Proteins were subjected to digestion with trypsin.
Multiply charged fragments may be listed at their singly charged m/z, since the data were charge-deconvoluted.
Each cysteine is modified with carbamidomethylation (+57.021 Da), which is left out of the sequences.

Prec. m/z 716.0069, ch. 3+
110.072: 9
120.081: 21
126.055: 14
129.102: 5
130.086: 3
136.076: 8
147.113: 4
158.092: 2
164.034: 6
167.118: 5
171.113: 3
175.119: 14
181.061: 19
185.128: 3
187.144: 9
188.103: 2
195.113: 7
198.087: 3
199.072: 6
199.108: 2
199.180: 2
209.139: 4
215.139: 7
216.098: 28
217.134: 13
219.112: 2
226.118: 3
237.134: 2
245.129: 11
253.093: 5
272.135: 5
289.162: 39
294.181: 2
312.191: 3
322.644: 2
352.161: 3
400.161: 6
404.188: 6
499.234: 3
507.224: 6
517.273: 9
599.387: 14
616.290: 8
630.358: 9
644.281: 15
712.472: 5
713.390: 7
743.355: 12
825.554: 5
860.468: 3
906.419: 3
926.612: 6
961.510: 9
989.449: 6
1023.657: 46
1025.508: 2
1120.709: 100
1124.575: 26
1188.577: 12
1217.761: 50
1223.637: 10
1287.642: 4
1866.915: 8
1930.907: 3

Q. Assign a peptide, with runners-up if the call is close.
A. SQPFFDHVYTFM[Oxidation]ILDNR
How sure: very high, 99%

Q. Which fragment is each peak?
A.
- immonium H, 110.07
- immonium F, 120.08
- immonium Y, 136.08
- y1-NH3, 158.09
- y1, 175.12
- a2, 188.10
- b2-H2O, 198.09
- b2-NH3, 199.07
- b2, 216.10
- y2-NH3, 272.14
- y2, 289.16
- int DHV, 352.16
- int FDH, 400.16
- y3, 404.19
- int FDHV, 499.23
- int PFFD, 507.22
- y4, 517.27
- y5, 630.36
- int PFFDH, 644.28
- y6-CH4SO, 713.39
- int PFFDHV, 743.36
- y7-CH4SO, 860.47
- y8-CH4SO, 961.51
- y8, 1025.51
- y9-CH4SO, 1124.58
- y9, 1188.58
- y10-CH4SO, 1223.64
- y10, 1287.64
- y15-CH4SO, 1866.92
- y15, 1930.91

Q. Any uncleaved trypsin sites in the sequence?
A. Missed cleavages: none.

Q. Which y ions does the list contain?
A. y1, y2, y3, y4, y5, y8, y9, y10 and y15.

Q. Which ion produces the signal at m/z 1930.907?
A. The peak at m/z 1930.907 is y15: the last 15 residues (PFFDHVYTFMILDNR), charge 1+.